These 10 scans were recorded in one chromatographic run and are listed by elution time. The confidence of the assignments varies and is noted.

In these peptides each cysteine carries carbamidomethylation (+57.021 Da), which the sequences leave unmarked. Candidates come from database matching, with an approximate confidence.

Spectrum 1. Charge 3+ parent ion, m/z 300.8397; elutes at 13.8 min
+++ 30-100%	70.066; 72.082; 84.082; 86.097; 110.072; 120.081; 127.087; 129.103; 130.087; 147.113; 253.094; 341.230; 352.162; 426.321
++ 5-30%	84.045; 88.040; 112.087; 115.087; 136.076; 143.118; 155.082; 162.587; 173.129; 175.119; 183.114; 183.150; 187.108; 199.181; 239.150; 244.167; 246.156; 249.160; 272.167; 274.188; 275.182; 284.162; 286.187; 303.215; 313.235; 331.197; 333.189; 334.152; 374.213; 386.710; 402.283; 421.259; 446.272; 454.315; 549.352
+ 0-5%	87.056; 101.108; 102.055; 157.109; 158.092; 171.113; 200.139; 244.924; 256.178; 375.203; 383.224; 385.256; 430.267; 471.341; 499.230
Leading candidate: HDVFVRK [98%]
PTMs: none
Calculated monoisotopic mass: 899.4977 Da
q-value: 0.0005
Neutral mass: 899.497 Da
Peak annotations: {"immonium V": 72.082, "immonium K-NH3": 84.082, "immonium D": 88.040, "immonium K": 101.108, "immonium H": 110.072, "immonium R-NH3": 112.087, "immonium F": 120.081, "y1-H2O": 129.103, "y1-NH3": 130.087, "y1": 147.113, "b2": 253.094, "y4++": 275.182, "y2-NH3": 286.187, "y2": 303.215, "b3-H2O": 334.152, "b3": 352.162, "y3-NH3": 385.256, "y3": 402.283, "b4": 499.230, "y4": 549.352}

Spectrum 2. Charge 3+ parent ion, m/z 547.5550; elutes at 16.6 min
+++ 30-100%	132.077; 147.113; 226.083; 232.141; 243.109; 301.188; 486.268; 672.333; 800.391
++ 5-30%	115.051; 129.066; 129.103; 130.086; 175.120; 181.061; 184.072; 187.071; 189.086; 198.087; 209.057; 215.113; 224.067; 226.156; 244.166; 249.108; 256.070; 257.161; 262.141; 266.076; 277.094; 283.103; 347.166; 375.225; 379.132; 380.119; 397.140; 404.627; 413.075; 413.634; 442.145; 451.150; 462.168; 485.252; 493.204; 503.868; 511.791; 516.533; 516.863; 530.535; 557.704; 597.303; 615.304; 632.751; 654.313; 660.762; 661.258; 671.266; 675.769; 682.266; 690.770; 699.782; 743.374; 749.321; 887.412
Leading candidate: none found
Neutral mass: 1639.643 Da

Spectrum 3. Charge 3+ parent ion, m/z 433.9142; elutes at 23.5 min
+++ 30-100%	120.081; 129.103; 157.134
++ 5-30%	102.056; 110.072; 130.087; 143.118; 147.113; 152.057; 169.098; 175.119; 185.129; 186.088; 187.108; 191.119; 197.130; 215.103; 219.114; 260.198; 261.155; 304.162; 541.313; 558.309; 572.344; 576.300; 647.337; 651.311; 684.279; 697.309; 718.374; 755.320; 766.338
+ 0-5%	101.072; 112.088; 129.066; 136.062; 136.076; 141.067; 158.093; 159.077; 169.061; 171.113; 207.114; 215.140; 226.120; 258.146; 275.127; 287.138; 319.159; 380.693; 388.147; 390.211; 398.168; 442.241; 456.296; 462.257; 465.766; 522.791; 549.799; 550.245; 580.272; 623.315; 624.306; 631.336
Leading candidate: ALANTEKPTLNK [99%]
PTMs: none
Calculated monoisotopic mass: 1298.7194 Da
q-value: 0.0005
Neutral mass: 1298.721 Da
Peak annotations: {"immonium E": 102.056, "y1-H2O": 129.103, "y1-NH3": 130.087, "y1": 147.113, "a2": 157.134, "b2": 185.129, "y2": 261.155, "y8++": 465.766, "y9++": 522.791, "y10-NH3++": 549.799, "y10++": 558.309, "y5": 572.344}

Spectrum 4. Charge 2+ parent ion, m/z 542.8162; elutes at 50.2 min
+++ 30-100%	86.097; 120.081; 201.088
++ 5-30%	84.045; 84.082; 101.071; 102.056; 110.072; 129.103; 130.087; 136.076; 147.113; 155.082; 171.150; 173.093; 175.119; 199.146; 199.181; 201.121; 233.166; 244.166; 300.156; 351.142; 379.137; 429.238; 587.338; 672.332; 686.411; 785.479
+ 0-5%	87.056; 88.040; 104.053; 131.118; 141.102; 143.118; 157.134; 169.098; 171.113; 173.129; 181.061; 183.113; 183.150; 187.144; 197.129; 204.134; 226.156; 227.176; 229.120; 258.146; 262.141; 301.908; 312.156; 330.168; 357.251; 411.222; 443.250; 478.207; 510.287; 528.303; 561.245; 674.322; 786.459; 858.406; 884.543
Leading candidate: AEVVVTEIPK [99%]
PTMs: none
Calculated monoisotopic mass: 1083.6176 Da
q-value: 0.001
Neutral mass: 1083.618 Da
Peak annotations: {"immonium E-H2O": 84.045, "immonium K-NH3": 84.082, "immonium L/I": 86.097, "immonium E": 102.056, "y1-H2O": 129.103, "y1-NH3": 130.087, "y1": 147.113, "int(VV-CO)": 171.150, "a2": 173.093, "int(VV)": 199.146, "b2": 201.088, "y2-H2O": 226.156, "int(EV)": 229.120, "y2": 244.166, "b3": 300.156, "int(VTE-H2O)": 312.156, "int(VTE)": 330.168, "y3": 357.251, "int(VVTE)": 429.238, "int(VTEI)": 443.250, "y5": 587.338, "y6": 686.411, "y7": 785.479, "y8": 884.543}

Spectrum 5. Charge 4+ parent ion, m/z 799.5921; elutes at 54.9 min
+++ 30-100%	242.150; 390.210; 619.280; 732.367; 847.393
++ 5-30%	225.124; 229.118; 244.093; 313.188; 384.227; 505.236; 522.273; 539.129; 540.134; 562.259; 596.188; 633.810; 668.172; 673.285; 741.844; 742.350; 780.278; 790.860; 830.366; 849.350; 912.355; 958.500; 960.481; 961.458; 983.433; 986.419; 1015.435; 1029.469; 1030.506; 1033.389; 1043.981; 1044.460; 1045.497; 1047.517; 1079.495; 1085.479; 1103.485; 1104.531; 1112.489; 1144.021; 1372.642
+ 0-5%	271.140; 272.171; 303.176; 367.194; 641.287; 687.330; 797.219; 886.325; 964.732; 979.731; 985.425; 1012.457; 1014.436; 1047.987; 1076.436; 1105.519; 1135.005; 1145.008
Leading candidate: LQAALDDEEAGGRPAM(ox)EPGNGSLDLGGDSAGR plus an iron(III) ion in place of three protons (+52.911 Da), site not determined [90%]
Neutral mass: 3194.339 Da
Peak annotations: {"b2-NH3": 225.124, "int(LD)": 229.118, "b2": 242.150, "int(QAA)": 271.140, "y3": 303.176, "b3": 313.188, "b4-NH3": 367.194, "b4": 384.227, "y4": 390.210, "y5": 505.236, "y6": 562.259, "y7": 619.280, "y8": 732.367, "y16-H2O++": 742.350, "b7": 780.278, "y9-NH3": 830.366, "y9": 847.393, "b17++": 912.355, "y10": 960.481, "y30+++": 985.425, "y22++": 1043.981, "y11": 1047.517, "y23++": 1079.495, "y12": 1104.531, "y24-H2O++": 1135.005, "y24++": 1144.021, "y15": 1372.642}

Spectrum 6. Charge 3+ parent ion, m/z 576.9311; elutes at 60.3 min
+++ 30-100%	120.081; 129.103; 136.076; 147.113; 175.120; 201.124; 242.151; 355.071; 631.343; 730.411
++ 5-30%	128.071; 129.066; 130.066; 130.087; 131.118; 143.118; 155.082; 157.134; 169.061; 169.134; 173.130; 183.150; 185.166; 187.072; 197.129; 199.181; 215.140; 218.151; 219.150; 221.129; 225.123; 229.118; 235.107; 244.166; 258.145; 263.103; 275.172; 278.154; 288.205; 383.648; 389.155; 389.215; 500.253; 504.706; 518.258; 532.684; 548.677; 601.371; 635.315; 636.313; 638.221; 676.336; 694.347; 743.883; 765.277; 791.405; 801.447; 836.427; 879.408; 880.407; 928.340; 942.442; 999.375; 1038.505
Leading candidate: LQLDNQYAVLENQK and an iron(III) ion in place of three protons (+52.911 Da), position not fixed by the fragments [90%]
Neutral mass: 1727.771 Da
Peak annotations: {"y1-H2O": 129.103, "y1-NH3": 130.087, "immonium Y": 136.076, "y1": 147.113, "b2-NH3": 225.123, "b2": 242.151, "y2-NH3": 258.145, "y2": 275.172, "y3": 389.215, "y4-H2O": 500.253, "y4": 518.258, "y5": 631.343, "y6": 730.411, "b6": 765.277, "y7": 801.447, "b7": 928.340, "b8": 999.375}

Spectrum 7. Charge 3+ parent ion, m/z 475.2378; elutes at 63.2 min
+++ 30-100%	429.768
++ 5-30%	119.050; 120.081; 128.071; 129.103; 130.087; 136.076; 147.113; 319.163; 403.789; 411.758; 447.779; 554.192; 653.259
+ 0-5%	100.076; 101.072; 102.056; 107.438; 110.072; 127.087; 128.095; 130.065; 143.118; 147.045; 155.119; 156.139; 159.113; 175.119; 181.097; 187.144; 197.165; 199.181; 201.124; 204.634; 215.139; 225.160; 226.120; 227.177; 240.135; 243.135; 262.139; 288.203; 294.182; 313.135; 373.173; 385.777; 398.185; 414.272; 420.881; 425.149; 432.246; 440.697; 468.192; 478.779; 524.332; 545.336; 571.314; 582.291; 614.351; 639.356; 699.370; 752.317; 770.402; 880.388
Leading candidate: KLEEVVQILGDK and an iron(III) ion in place of three protons (+52.911 Da), position not fixed by the fragments [40%]
Neutral mass: 1422.692 Da
Peak annotations: {"immonium Q": 101.072, "immonium E": 102.056, "y1-H2O": 129.103, "y1-NH3": 130.087, "y1": 147.113, "b2-NH3": 225.160, "y2": 262.139, "y3": 319.163, "y4": 432.246, "y5": 545.336}

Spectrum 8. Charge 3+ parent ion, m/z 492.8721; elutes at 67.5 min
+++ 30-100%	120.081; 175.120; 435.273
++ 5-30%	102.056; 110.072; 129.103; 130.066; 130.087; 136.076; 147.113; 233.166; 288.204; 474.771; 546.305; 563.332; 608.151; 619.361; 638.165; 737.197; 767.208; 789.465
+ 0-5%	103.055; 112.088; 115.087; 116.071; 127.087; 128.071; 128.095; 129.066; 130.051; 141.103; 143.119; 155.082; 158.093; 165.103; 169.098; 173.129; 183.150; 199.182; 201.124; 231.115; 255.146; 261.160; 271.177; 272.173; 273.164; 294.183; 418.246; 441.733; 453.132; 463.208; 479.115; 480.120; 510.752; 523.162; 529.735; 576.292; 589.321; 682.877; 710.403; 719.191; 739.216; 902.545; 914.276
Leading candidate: APASEEEFQFLR plus an iron(III) ion in place of three protons (+52.911 Da), site not determined [90%]
Neutral mass: 1475.594 Da
Peak annotations: {"immonium E": 102.056, "immonium R-NH3": 112.088, "immonium F": 120.081, "a2": 141.103, "y1-NH3": 158.093, "b2": 169.098, "y1": 175.120, "int(FL-CO)": 233.166, "int(FL)": 261.160, "y2-NH3": 271.177, "y2": 288.204, "y3-NH3": 418.246, "y3": 435.273, "y4-NH3": 546.305, "y4": 563.332, "b6": 638.165, "y5": 710.403, "a7": 739.216, "b7": 767.208, "b8": 914.276}

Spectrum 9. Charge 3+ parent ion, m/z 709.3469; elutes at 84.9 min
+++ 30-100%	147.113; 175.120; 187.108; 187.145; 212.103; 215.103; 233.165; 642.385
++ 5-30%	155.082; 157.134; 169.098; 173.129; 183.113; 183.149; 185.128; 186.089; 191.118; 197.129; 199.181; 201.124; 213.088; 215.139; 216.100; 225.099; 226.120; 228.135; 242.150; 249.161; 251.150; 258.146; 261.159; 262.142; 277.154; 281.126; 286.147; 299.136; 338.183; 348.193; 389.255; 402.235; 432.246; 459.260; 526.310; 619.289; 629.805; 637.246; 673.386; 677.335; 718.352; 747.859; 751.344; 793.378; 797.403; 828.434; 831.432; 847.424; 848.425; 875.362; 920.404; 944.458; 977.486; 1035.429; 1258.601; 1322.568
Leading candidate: TIYLAIQSSLDFEECAHK with an M+1 precursor [65%]
Neutral mass: 2125.019 Da (M+1 peak)
Peak annotations: {"y1": 147.113, "a2": 187.145, "b2-H2O": 197.129, "b2": 215.139, "y3-NH3": 338.183, "y7": 920.404, "y8": 1035.429, "y11": 1322.568}

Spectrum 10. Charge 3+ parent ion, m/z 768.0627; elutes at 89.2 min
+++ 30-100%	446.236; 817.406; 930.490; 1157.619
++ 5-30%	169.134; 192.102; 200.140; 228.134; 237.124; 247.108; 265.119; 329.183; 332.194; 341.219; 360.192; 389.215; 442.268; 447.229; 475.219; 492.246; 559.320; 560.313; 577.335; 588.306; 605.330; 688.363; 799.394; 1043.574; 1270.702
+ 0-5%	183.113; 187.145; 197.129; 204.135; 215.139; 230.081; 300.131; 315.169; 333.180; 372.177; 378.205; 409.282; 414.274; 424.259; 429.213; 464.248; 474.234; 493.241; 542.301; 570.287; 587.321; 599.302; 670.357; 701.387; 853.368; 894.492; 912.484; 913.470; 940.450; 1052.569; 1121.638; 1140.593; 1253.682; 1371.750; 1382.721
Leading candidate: IEELEGQLDQLTQENRDLR with an M+3 precursor [25%]
Neutral mass: 2301.166 Da (M+3 peak)
Peak annotations: {"a2": 215.139, "b3": 372.177, "y4-NH3": 542.301, "b7": 799.394, "b8": 912.484, "y7-NH3": 913.470, "y7": 930.490, "b16-NH3++": 940.450}

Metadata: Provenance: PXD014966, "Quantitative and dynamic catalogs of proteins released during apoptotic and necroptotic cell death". Organism of origin: Homo sapiens. Sample conditions: treatment: vehicle (DMSO); time: 7 h; method: label-free. The proteins underwent trypsin digestion. Tandem mass spectra were obtained by HCD.